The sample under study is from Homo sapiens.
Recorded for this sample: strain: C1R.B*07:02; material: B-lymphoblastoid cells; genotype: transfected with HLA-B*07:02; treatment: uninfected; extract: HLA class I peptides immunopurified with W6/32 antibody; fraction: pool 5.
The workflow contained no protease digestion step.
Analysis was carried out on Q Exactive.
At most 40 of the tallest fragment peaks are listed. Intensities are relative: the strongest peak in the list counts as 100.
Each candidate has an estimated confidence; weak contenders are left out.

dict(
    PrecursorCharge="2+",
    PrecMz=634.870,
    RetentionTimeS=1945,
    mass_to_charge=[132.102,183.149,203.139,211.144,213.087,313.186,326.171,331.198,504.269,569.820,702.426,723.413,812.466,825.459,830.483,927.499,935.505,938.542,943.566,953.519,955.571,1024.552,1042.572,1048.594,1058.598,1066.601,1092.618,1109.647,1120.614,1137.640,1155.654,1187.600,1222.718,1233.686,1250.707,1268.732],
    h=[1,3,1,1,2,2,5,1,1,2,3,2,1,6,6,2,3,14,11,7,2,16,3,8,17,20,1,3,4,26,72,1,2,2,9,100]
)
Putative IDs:
1) LPDLQRSKQAL - high, 99%
Mods: none
Theoretical neutral mass: 1267.7248 Da
Matched intensity: 85%
Cleavages seen: 9 of 10
Species: Homo sapiens
Order taken from the database: S7-K8
Identified fragments: 132.102 -> y1; 183.149 -> a2; 203.139 -> y2; 211.144 -> b2; 213.087 -> int PD; 313.186 -> y3-H2O; 326.171 -> b3; 331.198 -> y3; 569.820 -> y10-NH3^2; 702.426 -> y6; 723.413 -> b6; 812.466 -> y7-H2O; 830.483 -> y7; 938.542 -> b8; 943.566 -> y8; 1048.594 -> b9-H2O; 1058.598 -> y9; 1066.601 -> b9; 1109.647 -> a10; 1120.614 -> b10-NH3; 1137.640 -> b10; 1155.654 -> y10; 1268.732 -> precursor